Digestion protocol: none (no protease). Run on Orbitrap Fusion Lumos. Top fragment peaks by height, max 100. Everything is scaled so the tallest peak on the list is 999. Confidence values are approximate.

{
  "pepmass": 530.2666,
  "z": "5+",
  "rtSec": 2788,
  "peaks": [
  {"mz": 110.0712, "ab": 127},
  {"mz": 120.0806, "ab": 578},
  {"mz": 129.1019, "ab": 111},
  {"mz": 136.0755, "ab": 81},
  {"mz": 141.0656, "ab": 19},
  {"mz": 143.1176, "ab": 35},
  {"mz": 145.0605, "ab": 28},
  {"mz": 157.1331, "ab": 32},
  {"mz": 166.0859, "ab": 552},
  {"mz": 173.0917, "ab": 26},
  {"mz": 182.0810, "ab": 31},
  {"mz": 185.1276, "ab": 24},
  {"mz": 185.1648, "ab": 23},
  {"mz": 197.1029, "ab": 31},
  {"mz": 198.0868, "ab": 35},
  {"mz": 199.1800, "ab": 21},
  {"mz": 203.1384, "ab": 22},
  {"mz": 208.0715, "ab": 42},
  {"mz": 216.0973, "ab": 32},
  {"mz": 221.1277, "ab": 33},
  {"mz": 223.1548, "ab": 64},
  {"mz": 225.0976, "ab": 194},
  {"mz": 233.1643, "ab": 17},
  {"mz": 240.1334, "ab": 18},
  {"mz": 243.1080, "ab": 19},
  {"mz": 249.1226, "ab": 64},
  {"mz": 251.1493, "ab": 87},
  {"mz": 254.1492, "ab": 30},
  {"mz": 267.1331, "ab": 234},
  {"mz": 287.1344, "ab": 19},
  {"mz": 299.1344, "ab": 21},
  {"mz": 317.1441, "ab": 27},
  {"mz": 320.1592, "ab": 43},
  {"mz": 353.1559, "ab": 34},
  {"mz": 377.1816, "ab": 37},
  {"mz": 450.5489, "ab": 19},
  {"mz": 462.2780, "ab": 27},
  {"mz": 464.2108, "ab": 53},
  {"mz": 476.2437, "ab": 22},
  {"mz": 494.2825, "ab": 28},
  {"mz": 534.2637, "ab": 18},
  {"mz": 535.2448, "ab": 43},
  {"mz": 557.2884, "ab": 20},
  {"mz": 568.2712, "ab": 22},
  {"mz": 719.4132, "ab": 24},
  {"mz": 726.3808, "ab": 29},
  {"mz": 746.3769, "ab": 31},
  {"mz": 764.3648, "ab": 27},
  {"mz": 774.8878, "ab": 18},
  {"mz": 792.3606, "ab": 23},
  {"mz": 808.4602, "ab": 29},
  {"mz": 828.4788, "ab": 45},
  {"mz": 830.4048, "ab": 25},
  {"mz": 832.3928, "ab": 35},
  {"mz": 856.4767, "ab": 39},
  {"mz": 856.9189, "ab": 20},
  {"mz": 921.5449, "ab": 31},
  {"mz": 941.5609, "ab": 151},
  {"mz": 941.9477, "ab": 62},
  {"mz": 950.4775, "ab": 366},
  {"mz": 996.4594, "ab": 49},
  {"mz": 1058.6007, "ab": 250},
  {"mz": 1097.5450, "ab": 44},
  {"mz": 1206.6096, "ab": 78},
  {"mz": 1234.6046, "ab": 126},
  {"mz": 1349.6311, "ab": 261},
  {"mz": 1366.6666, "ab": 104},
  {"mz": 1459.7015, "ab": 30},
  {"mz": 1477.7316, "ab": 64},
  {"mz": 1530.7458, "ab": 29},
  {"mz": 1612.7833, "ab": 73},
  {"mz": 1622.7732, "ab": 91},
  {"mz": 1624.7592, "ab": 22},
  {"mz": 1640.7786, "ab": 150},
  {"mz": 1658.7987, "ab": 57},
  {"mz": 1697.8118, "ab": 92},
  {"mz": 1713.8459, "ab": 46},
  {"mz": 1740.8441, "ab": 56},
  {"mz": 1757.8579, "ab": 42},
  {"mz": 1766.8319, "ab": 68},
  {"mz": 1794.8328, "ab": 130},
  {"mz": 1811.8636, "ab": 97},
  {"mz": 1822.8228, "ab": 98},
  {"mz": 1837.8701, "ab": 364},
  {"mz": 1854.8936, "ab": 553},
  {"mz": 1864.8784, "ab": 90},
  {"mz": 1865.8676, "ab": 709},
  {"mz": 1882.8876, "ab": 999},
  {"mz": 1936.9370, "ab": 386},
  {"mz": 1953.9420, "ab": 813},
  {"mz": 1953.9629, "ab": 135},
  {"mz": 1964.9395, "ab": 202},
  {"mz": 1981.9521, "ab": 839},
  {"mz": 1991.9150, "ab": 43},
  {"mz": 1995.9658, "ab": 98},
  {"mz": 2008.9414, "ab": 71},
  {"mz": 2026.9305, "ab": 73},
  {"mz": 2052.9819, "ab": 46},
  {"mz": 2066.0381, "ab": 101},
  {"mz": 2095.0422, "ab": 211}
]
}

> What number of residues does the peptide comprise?
Residue count: 24.

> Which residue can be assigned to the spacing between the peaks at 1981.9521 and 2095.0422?
The observed gap, 113.0901, agrees with the residue mass of leucine or isoleucine (L/I), 113.0841.

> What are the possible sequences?
SHQKRTPDFHDKYGNAVLASGATF, 0.99

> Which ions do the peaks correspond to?
b16 1882.8876
b17 1981.9521
b16-17 1865.8676
F immonium 120.0806
a16 1854.8936
y1 166.0859
b8 950.4775
b11 1349.6311
y2 267.1331
b18 2095.0422
b17-17 1964.9395
b2 225.0976
b13 1640.7786
a17 1953.9629
b15-17 1794.8328
H immonium 110.0712
b10 1234.6046
b15 1811.8636
b14 1697.8118
b13-18 1622.7732
b16-18 1864.8784
Y immonium 136.0755
a10 1206.6096
a13 1612.7833
b12 1477.7316
y2-18 249.1226
b16^2+ 941.9477
y5-18 464.2108
b9 1097.5450
y6-18 535.2448
y3-18 320.1592
y4-18 377.1816
ASG-18 internal 198.0868
b3 353.1559
LA-28 internal 157.1331
ASG internal 216.0973
a2 197.1029
SG internal 145.0605
SGAT internal 317.1441
AT internal 173.0917
LA internal 185.1276
b11^3+ 450.5489
GNA internal 243.1080
ASGA internal 287.1344

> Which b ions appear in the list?
b2, b3, b8, b9, b10, b11, b12, b13, b14, b15, b16, b17 and b18.

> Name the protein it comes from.
Cytochrome c oxidase subunit 7B, mitochondrial (COX7B, P24311, Homo sapiens), residues 25 to 48.

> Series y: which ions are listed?
y1 and y2.